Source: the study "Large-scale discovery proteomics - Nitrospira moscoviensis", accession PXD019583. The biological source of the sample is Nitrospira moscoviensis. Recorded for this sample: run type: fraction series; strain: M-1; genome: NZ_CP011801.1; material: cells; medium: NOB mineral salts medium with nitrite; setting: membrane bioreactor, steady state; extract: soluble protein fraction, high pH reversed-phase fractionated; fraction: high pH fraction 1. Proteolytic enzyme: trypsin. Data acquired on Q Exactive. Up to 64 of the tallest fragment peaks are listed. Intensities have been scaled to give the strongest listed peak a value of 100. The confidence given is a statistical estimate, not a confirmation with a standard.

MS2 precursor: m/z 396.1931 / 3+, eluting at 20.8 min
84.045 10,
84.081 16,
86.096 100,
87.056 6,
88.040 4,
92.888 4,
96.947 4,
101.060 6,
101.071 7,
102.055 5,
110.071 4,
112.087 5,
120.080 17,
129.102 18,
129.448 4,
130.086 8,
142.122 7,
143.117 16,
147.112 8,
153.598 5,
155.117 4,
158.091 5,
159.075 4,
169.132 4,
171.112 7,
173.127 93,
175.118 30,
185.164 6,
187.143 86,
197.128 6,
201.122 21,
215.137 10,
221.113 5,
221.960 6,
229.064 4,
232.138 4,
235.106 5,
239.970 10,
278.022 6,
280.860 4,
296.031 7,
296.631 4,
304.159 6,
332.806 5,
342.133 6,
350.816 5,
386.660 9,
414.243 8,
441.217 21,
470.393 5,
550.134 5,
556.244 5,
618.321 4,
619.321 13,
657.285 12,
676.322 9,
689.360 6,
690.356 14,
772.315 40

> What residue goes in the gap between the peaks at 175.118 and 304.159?
That is a gap of 129.041, so it matches glutamate (E) (residue mass 129.043).

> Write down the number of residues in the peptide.
The peptide has 10 residues.

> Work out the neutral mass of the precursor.
By the relation M = (m/z − 1.00728) × 3, M is 1185.557 Da.

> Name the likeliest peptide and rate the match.
SLTIDTDHER [high, 99%]

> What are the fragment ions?
86.096: L/I immonium | 173.127: a2 | 187.143: LT-CO internal | 772.315: y6 | 175.118: y1 | 201.122: b2 | 441.217: y3 | 657.285: y5 | 84.045: E-H2O immonium | 215.137: LT internal | 386.660: y6(2+) | 304.159: y2 | 197.128: LT-H2O internal | 221.113: y3(2+) | 556.244: y4 | 112.087: R-NH3 immonium | 102.055: E immonium | 158.091: y1-NH3 | 110.071: H immonium | 88.040: D immonium

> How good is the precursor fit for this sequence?
We calculate m/z 396.1948, so the error is -4.3 ppm.

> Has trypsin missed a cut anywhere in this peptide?
Missed cleavages: none.

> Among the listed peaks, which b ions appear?
b2.

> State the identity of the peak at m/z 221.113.
The signal at m/z 221.113 corresponds to y3(2+), namely the last 3 residues (HER), charge 2+.